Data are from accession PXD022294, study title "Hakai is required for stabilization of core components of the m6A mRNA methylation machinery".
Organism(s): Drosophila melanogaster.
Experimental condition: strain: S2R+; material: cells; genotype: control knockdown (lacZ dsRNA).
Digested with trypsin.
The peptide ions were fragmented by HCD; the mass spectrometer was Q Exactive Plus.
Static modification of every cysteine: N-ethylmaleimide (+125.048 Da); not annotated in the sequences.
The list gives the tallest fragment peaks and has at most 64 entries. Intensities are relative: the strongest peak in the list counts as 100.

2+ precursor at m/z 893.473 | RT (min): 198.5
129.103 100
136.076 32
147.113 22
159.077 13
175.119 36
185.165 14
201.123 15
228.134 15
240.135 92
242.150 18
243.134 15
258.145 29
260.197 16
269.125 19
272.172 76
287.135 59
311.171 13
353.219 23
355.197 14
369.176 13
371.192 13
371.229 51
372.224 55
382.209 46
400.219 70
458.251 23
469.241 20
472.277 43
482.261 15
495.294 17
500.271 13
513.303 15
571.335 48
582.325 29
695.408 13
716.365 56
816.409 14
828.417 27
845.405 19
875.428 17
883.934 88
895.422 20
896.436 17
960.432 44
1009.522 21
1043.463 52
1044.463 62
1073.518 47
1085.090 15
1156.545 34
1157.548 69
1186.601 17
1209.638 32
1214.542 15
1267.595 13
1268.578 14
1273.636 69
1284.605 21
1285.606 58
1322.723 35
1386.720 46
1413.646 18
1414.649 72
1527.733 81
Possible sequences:
* SAAGIISLLDEPM[Oxidation]PDLK (98%)
PTMs: oxidation on M13
Chemical formula: C78H132N18O27S
Source protein: 26S proteasome non-ATPase regulatory subunit 1 (Rpn2, Q9V3P6)
Position in protein: 5-21
Order not shown by the fragments: S1-A2, A3-G4, P12-M13, P14-D15
Matched peaks:
  129.103 y1-H2O
  147.113 y1
  159.077 b2
  242.150 internal AGI
  260.197 y2
  269.125 b4-H2O
  287.135 b4
  371.229 internal GIIS
  372.224 a5
  382.209 b5-H2O
  400.219 b5
  472.277 y4
  495.294 b6-H2O
  513.303 b6
  582.325 b7-H2O
  695.408 b8-H2O
  716.365 y6
  845.405 y7
  896.436 y8-CH4SO
  960.432 y8
  1009.522 y9-CH4SO
  1073.518 y9
  1186.601 y10
  1209.638 y11-CH4SO
  1273.636 y11
  1322.723 y12-CH4SO
  1386.720 y12